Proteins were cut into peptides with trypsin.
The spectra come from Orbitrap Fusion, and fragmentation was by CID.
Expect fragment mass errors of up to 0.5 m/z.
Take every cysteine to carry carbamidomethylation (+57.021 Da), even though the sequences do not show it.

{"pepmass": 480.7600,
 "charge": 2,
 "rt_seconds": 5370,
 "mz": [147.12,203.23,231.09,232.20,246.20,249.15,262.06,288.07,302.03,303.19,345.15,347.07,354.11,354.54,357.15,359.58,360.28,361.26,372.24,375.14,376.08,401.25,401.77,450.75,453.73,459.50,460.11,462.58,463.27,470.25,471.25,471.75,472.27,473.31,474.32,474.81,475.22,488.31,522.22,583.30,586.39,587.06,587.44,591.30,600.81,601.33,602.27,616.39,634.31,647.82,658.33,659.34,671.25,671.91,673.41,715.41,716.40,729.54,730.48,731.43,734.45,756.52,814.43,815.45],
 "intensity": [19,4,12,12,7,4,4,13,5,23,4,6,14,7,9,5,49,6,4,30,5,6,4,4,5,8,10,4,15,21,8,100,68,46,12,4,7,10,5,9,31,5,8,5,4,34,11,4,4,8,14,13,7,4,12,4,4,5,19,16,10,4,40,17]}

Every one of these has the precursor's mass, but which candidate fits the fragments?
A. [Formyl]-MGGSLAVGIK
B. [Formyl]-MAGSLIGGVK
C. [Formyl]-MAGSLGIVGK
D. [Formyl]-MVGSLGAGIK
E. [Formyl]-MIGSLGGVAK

Select B ([Formyl]-MAGSLIGGVK). Tally of matched b and y ions: 7 for A, 17 for B, 13 for C, 3 for D and 5 for E.

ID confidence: probable
Fragment assignments: 147.12 y1, 203.23 a2, 231.09 b2, 246.20 y2, 288.07 b3, 303.19 y3, 347.07 a4, 357.15 b4-H2O, 360.28 y4, 361.26 y4 isotope, 375.14 b4, 376.08 b4 isotope, 401.25 y9++, 470.25 b5-H2O, 471.25 b5-H2O isotope, 471.75 precursor-H2O++, 473.31 y5, 474.32 y5 isotope, 488.31 b5, 583.30 b6-H2O, 586.39 y6, 601.33 b6, 602.27 b6 isotope, 658.33 b7, 673.41 y7, 715.41 b8, 730.48 y8, 814.43 b9, 815.45 b9 isotope